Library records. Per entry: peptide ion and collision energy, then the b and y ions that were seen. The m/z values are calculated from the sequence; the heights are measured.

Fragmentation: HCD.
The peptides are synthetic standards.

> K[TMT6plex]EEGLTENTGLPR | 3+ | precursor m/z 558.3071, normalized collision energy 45
175.119 | 1.00 "y1"
272.172 | 0.42 "y2"
385.256 | 0.04 "y3"
442.277 | 0.17 "y4"
487.308 | 0.38 "b2"
543.325 | 0.12 "y5"
616.350 | 0.17 "b3"
657.368 | 0.19 "y6"
673.372 | 0.37 "b4"
786.410 | 0.15 "y7"
887.458 | 0.12 "y8"

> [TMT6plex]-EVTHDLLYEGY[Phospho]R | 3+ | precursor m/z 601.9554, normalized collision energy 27
175.119 | 0.01 "y1"
348.698 | 0.11 "b4²⁺"
384.142 | 0.02 "y5²⁺"
406.211 | 1.00 "b5²⁺"
458.281 | 0.01 "b2"
462.753 | 0.92 "b6²⁺"
475.170 | 0.14 "y3"
519.295 | 0.49 "b7²⁺"
559.329 | 0.07 "b3"
600.827 | 0.10 "b8²⁺"
604.213 | 0.15 "y4"
623.269 | 0.02 "y9²⁺"
665.348 | 0.07 "b9²⁺"
696.388 | 0.02 "b4"
767.276 | 0.36 "y5"
811.415 | 0.03 "b5"
880.360 | 0.15 "y6"
993.444 | 0.06 "y7"
1108.471 | 0.04 "y8"

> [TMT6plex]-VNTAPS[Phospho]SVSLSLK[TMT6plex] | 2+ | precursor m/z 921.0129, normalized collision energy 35
329.239 | 0.44 "b1"
376.276 | 0.71 "y1"
443.282 | 0.35 "b2"
489.360 | 0.21 "y2"
544.329 | 0.62 "b3"
576.392 | 0.37 "y3"
615.366 | 1.00 "b4"
689.476 | 0.13 "y4"
712.419 | 0.03 "b5"
776.508 | 0.28 "y5"
875.576 | 0.06 "y6"
962.608 | 0.11 "y7"
1226.660 | 0.02 "y9"

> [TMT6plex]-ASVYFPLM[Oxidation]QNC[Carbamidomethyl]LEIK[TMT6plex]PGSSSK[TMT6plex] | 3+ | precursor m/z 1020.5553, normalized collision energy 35
301.207 | 0.13 "b1"
376.276 | 0.10 "y1"
388.239 | 0.22 "b2"
463.308 | 0.06 "y2"
487.308 | 0.34 "b3"
550.340 | 0.06 "y3"
574.856 | 0.10 "y7²⁺"
631.398 | 0.09 "y8²⁺"
637.372 | 0.04 "y4"
650.371 | 0.55 "b4"
694.393 | 0.07 "y5"
695.919 | 0.04 "y9²⁺"
752.461 | 0.04 "y10²⁺"
791.446 | 1.00 "y6"
797.440 | 0.61 "b5"
832.476 | 0.05 "y11²⁺"
889.498 | 0.03 "y12²⁺"
894.492 | 0.04 "b6"
953.527 | 0.04 "y13²⁺"
1007.576 | 0.14 "b7"
1027.045 | 0.01 "y14²⁺"
1132.113 | 0.04 "y16²⁺"
1135.110 | 0.03 "b15²⁺"
1148.704 | 0.19 "y7"
1154.612 | 0.03 "b8"
1205.647 | 0.01 "y17²⁺"
1255.663 | 0.03 "b18²⁺"
1261.788 | 0.08 "y8"
1282.670 | 0.01 "b9"
1390.831 | 0.08 "y9"
1503.915 | 0.03 "y10"
1663.945 | 0.03 "y11"
1777.988 | 0.02 "y12"
1906.047 | 0.01 "y13"

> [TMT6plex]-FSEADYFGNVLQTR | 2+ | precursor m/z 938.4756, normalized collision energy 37
175.119 | 0.38 "y1"
276.167 | 0.11 "y2"
377.239 | 0.37 "b1"
404.225 | 0.08 "y3"
464.271 | 0.20 "b2"
517.309 | 0.11 "y4"
593.313 | 0.38 "b3"
616.378 | 0.07 "y5"
664.350 | 0.17 "b4"
730.421 | 0.06 "y6"
779.377 | 1.00 "b5"
787.442 | 0.20 "y7"
934.510 | 0.19 "y8"
942.441 | 0.47 "b6"
1089.509 | 0.18 "b7"
1097.574 | 0.90 "y9"
1146.531 | 0.16 "b8"
1212.601 | 0.15 "y10"
1260.573 | 0.33 "b9"
1283.638 | 0.27 "y11"
1359.642 | 0.13 "b10"
1412.680 | 0.11 "y12"
1472.726 | 0.06 "b11"
1499.713 | 0.32 "y13"
1701.832 | 0.10 "b13"

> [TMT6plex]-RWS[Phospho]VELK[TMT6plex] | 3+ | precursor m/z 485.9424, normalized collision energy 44
193.639 | 0.39 "b1²⁺"
245.184 | 0.03 "y2²⁺"
286.679 | 0.06 "b2²⁺"
370.178 | 0.03 "b3²⁺"
376.276 | 1.00 "y1"
386.271 | 0.30 "b1"
484.234 | 0.03 "b5²⁺"
489.360 | 0.71 "y2"
572.351 | 0.08 "b2"
618.402 | 0.27 "y3"
717.471 | 0.07 "y4"

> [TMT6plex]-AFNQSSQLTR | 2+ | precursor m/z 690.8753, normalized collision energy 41
175.119 | 1.00 "y1"
276.167 | 0.17 "y2"
301.207 | 0.82 "b1"
346.190 | 0.05 "y6²⁺"
389.251 | 0.12 "y3"
448.276 | 0.46 "b2"
517.309 | 0.08 "y4"
562.319 | 0.55 "b3"
604.341 | 0.16 "y5"
690.377 | 0.44 "b4"
691.373 | 0.99 "y6"
777.409 | 0.29 "b5"
819.432 | 0.14 "y7"
864.441 | 0.29 "b6"
933.475 | 0.21 "y8"
992.500 | 0.22 "b7"
1080.543 | 0.26 "y9"
1105.584 | 0.05 "b8"

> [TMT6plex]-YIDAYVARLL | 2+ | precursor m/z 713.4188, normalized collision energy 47
132.102 | 0.02 "y1"
245.186 | 0.09 "y2"
393.234 | 0.48 "b1"
401.287 | 0.07 "y3"
472.324 | 0.08 "y4"
506.318 | 0.14 "b2"
571.393 | 0.07 "y5"
621.345 | 1.00 "b3"
692.382 | 0.89 "b4"
734.456 | 0.04 "y6"
805.493 | 0.39 "y7"
855.445 | 0.39 "b5"
920.520 | 0.08 "y8"
954.513 | 0.09 "b6"
1025.551 | 0.04 "b7"
1033.604 | 0.03 "y9"

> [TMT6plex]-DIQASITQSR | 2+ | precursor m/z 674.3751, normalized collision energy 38
175.119 | 0.41 "y1"
262.151 | 0.10 "y2"
345.197 | 1.00 "b1"
390.210 | 0.06 "y3"
458.281 | 0.26 "b2"
491.257 | 0.07 "y4"
586.340 | 0.26 "b3"
604.341 | 0.05 "y5"
657.377 | 0.21 "b4"
691.373 | 0.09 "y6"
744.409 | 0.29 "b5"
762.410 | 0.13 "y7"
857.493 | 0.09 "b6"
890.469 | 0.11 "y8"
958.541 | 0.06 "b7"
1003.553 | 0.20 "y9"
1086.599 | 0.01 "b8"
1173.631 | 0.03 "b9"

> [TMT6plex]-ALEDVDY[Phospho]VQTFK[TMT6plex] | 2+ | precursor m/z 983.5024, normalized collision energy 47
301.207 | 1.00 "b1"
376.276 | 0.39 "y1"
414.291 | 0.38 "b2"
523.344 | 0.19 "y2"
543.334 | 0.25 "b3"
624.392 | 0.13 "y3"
658.361 | 0.90 "b4"
752.450 | 0.06 "y4"
757.429 | 0.09 "b5"
851.519 | 0.03 "y5"
872.456 | 0.58 "b6"
1115.486 | 0.06 "b7"

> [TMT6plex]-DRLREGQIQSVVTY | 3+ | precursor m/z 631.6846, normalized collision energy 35
182.081 | 1.00 "y1"
251.153 | 0.01 "b2²⁺"
283.129 | 1.00 "y2"
345.197 | 0.09 "b1"
382.197 | 0.02 "y3"
385.745 | 0.04 "b4²⁺"
450.267 | 0.03 "b5²⁺"
478.777 | 0.02 "b6²⁺"
501.298 | 0.02 "b2"
542.807 | 0.08 "b7²⁺"
599.349 | 0.08 "b8²⁺"
663.378 | 0.19 "b9²⁺"
706.894 | 0.58 "b10²⁺"
756.428 | 0.57 "b11²⁺"
805.962 | 0.26 "b12²⁺"
856.486 | 0.04 "b13²⁺"

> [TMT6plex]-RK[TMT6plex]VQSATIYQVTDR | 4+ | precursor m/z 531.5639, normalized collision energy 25
175.119 | 0.12 "y1"
245.635 | 0.08 "y4²⁺"
290.146 | 0.04 "y2"
309.664 | 0.04 "y5²⁺"
391.194 | 0.76 "y3"
410.596 | 0.16 "b7³⁺"
448.291 | 0.64 "b8³⁺"
490.262 | 0.76 "y4"
502.645 | 0.68 "b9³⁺"
545.331 | 1.00 "b10³⁺"
578.354 | 0.20 "b11³⁺"
612.037 | 0.04 "b12³⁺"
615.390 | 0.36 "b7²⁺"
618.321 | 0.48 "y5"
650.379 | 0.08 "b13³⁺"
671.932 | 0.80 "b8²⁺"
753.464 | 0.32 "b9²⁺"
781.384 | 0.24 "y6"
817.493 | 0.16 "b10²⁺"